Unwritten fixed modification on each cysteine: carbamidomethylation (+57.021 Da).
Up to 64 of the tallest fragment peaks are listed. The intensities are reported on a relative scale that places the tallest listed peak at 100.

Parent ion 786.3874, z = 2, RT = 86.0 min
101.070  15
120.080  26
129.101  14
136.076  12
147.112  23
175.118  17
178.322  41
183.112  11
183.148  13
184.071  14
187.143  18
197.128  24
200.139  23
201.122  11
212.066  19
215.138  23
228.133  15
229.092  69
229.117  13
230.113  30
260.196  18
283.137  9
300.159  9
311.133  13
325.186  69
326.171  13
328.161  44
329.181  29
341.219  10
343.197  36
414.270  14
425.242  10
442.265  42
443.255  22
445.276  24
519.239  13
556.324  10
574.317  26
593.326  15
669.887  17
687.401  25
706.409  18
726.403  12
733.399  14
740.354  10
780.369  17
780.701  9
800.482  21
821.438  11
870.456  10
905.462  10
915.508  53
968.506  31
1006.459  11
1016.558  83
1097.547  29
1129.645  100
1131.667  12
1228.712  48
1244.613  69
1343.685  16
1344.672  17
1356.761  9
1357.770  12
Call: NNVFEFDIGEFLK, high, 99%
Chemical formula: C74H106N16O22
Monoisotopic mass: 1570.7668 Da
Precursor error: -4.1 ppm
Matched intensity: 27%
Cleavages seen: 9 of 12
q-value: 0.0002
Labelled peaks:
mz,ion
229.092,b2
1244.613,y10
328.161,b3
968.506,y8
1097.547,y9
120.080,Imm-F
147.112,y1
212.066,b2-NH3
706.409,y6
260.196,y2
1343.685,y11
593.326,y5
129.101,y1-H2O
311.133,b3-NH3
821.438,y7

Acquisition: The origin of the sample is Methanococcus maripaludis. Conditions of this sample: material: Strep-Tactin affinity-purified protein complexes. The protein sample was treated with trypsin for digestion. Source instrument: Orbitrap Fusion Lumos.